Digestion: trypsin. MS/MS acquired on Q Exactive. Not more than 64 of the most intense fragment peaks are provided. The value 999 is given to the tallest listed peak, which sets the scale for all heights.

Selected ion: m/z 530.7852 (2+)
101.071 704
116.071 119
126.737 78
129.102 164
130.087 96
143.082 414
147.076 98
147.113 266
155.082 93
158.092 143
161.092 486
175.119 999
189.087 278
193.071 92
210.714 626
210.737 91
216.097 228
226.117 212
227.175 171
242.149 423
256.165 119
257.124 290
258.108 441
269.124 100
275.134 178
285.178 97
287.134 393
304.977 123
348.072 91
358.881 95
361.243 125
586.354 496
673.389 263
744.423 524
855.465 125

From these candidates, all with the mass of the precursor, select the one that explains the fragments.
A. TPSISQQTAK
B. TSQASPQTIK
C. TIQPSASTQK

The answer is B, TSQASPQTIK. In terms of matched b and y ions, the counts are 1 for A, 6 for B and 1 for C.

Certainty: 0.99
Peak assignments:
| m/z | ion |
|---|---|
| 101.071 | Q immonium |
| 129.102 | y1-H2O |
| 130.087 | y1-NH3 |
| 147.113 | y1 |
| 161.092 | a2 |
| 189.087 | b2 |
| 269.124 | int. SQA-H2O |
| 287.134 | int. SQA |
| 361.243 | y3 |
| 586.354 | y5 |
| 673.389 | y6 |
| 744.423 | y7 |